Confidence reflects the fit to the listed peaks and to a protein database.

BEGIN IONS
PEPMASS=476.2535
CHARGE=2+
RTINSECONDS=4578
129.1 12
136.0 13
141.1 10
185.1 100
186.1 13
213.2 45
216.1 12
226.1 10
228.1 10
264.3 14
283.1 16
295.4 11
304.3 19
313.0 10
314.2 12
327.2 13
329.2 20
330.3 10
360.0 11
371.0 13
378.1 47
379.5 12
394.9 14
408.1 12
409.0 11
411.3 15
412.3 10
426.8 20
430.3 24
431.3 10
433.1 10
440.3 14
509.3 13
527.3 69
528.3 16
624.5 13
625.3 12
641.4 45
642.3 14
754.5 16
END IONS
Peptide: VLNPTLS(ph)K
Conf.: probable
Other candidates: VLNPT(ph)LSK [unlikely]
Localization is not certain.
PTMs: phosphorylation on S7; Chemical formula: C39H71N10O15P; Calculated monoisotopic mass: 950.4838 Da; Explained intensity: 63%; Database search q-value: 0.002; From protein: Putative serine/threonine-protein kinase YPL150W (YPL150W, Q12152); Location: 435-442; Taxon: Saccharomyces cerevisiae; Neutral mass: 950.492 Da
Interpreted peaks (first sequence): 314.2 [y2], 528.3 [y4], 625.3 [y5], 426.8 [y7 2+], 213.2 [b2], 327.2 [b3], 129.1 [y1-H2O], 216.1 [y2-H3PO4], 329.2 [y3-H3PO4], 430.3 [y4-H3PO4], 527.3 [y5-H3PO4], 641.4 [y6-H3PO4], 754.5 [y7-H3PO4], 378.1 [y7-H3PO4 2+], 185.1 [a2], 431.3 [y4-H3PO4 iso1], 642.3 [y6-H3PO4 iso1]

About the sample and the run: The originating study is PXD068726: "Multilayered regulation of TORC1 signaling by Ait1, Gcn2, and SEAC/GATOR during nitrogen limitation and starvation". Source species: Saccharomyces cerevisiae. Proteolysis was carried out with trypsin. Tandem mass spectra were obtained on Orbitrap Fusion Lumos. MS2 resolution: low (0.5 m/z tolerance).